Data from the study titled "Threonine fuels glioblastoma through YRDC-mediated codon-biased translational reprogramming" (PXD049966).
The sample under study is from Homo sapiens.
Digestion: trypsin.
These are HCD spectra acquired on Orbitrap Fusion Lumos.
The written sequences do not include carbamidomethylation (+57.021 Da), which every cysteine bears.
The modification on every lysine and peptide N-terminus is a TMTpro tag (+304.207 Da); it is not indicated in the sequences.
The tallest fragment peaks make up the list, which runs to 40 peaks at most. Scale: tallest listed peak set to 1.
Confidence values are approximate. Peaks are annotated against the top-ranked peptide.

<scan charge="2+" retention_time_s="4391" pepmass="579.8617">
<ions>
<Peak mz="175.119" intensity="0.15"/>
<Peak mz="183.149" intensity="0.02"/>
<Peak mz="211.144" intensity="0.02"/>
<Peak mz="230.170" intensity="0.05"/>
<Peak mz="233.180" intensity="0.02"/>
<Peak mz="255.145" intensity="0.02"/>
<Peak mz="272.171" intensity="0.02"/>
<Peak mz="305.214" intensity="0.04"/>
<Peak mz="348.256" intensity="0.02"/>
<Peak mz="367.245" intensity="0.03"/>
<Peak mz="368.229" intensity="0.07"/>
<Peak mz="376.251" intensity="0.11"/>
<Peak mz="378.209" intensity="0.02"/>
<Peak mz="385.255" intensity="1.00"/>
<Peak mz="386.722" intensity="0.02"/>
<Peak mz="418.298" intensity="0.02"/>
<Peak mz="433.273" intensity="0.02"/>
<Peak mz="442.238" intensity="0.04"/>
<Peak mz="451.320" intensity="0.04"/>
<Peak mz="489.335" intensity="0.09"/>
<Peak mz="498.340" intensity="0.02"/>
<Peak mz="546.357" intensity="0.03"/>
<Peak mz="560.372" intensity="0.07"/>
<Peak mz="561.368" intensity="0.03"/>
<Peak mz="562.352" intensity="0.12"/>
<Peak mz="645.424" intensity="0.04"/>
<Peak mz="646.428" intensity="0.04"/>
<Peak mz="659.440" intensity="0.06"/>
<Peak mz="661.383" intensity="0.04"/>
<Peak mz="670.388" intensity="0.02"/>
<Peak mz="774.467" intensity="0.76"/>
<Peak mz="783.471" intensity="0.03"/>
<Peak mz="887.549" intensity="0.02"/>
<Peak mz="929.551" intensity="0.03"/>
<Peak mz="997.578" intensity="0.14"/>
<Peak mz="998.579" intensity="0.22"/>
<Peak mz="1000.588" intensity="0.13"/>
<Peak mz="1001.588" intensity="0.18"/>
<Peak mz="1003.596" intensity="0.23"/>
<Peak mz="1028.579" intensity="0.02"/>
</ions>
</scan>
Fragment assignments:
175.119,y1 +R
385.255,y3 +PL
670.388,y6 +AVD
783.471,y7 +I
376.251,b1 +A
489.335,b2 +I
560.372,b3 +A
659.440,b4 +V
774.467,b5 +D
367.245,y3-H2O
368.229,y3-NH3
348.256,a1
183.149,int(PL-CO)
211.144,int(PL)
305.214,cleaved tag
Likeliest peptide: AIAVDPLR
ID confidence: 0.90
Could also be: AIAVDPIR (prob. 0.05)
Modified residues: only the fixed ones | Precursor mass error: -0.4 ppm | Explained intensity: 62% | Bonds covered: 6 of 7 | Observed mass: 1157.709 Da | Residues whose order the peaks leave open: P6-L7